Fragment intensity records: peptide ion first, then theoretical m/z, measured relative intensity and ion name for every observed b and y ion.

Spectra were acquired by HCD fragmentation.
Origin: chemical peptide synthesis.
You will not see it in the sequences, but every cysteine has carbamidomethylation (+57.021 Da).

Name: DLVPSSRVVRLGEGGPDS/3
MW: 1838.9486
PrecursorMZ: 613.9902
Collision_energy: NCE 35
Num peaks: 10
106.050 10 y1+
229.118 76 b2+
318.130 5 y3+
328.187 7 b3+
708.365 2 y14++
733.410 1 b14++
756.892 100 y15++
761.920 8 b15++
806.426 16 y16++
867.960 7 b17++

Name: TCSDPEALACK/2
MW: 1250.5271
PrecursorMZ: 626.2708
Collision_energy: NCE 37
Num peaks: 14
147.113 11 y1+
262.086 44 b2+
307.143 54 y2+
349.118 5 b3+
378.181 52 y3+
394.702 13 y7++
464.145 6 b4+
491.265 25 y4+
562.302 32 y5+
691.344 10 y6+
761.277 3 b7+
788.397 100 y7+
903.424 10 y8+
990.456 29 y9+

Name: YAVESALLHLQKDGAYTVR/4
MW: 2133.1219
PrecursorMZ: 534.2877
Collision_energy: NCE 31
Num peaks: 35
175.119 13 y1+
235.108 69 b2+
274.187 3 y2+
334.176 6 b3+
375.235 7 y3+
429.898 5 y11+++
455.243 7 y8++
467.593 4 y12+++
490.265 2 b13+++
505.288 3 y13+++
519.272 5 y9++
528.967 9 y14+++
538.298 14 y4+
549.303 2 b10++
557.977 30 y15+++
575.814 12 y10++
600.992 14 y16+++
609.336 6 y5+
613.332 2 b11++
620.988 2 b17+++
634.014 24 y17+++
644.344 50 y11++
657.693 10 y18+++
666.357 21 y6+
700.886 37 y12++
757.428 28 y13++
781.384 19 y7+
792.946 23 y14++
836.462 100 y15++
900.984 58 y16++
909.479 9 y8+
950.518 2 y17++
1037.537 10 y9+
1150.621 7 y10+
1287.680 4 y11+

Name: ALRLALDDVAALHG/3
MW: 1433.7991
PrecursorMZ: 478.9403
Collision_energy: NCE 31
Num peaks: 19
185.128 7 b2+
213.098 85 y2+
234.632 2 y5++
263.179 4 b5++
284.166 3 y6++
319.721 2 b6++
326.182 18 y3+
341.230 10 b3+
377.235 3 b7++
397.219 25 y4+
434.748 6 b8++
454.314 9 b4+
468.257 81 y5+
525.351 49 b5+
567.325 10 y6+
638.435 20 b6+
753.462 21 b7+
868.489 100 b8+
967.557 3 b9+

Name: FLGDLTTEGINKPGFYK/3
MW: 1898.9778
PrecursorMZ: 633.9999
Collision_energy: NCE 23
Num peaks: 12
261.160 16 b2+
318.181 1 b3+
433.208 1 b4+
611.319 2 y5+
627.330 2 y11++
677.854 6 y12++
734.396 6 y13++
791.909 4 y14++
820.420 100 y15++
853.457 1 y7+
876.962 11 y16++
1023.562 1 y9+

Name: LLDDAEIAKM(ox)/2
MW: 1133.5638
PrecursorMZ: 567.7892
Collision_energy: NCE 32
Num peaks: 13
166.053 42 y1+
227.175 39 b2+
294.148 52 y2+
342.202 13 b3+
365.185 51 y3+
457.229 4 b4+
478.269 31 y4+
607.312 21 y5+
657.309 8 b6+
678.349 22 y6+
793.376 23 y7+
908.403 100 y8+
1021.487 20 y9+